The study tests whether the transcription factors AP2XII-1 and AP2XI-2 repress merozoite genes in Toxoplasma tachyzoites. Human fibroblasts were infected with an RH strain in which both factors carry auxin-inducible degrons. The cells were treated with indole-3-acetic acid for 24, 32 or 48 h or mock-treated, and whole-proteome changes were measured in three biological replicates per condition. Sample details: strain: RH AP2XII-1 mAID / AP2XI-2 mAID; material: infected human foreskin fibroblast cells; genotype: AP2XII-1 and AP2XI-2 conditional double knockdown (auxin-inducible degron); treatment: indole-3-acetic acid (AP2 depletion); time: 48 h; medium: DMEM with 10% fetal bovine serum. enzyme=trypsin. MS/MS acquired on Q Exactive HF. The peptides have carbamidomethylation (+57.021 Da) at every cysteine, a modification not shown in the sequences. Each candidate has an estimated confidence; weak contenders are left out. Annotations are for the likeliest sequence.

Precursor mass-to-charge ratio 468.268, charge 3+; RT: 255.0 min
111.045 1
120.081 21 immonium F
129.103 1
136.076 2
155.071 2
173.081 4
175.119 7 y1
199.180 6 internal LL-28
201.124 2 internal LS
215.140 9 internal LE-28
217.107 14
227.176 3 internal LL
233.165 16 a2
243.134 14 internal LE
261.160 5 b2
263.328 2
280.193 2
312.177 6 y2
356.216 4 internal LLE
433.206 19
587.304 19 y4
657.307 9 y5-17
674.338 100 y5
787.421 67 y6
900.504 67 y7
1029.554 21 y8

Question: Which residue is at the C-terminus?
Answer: Arginine, R.

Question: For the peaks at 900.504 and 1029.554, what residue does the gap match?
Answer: Gap 129.050: glutamate (E), residue mass 129.043.

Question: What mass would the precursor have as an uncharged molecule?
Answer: 1401.782 Da; that is (m/z − 1.00728) times 3.

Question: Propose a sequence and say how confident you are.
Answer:
* FLLELLSFQHR: almost certain, 99%

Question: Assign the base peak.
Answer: m/z 674.338 represents y5, namely the last 5 residues (SFQHR), charge 1+.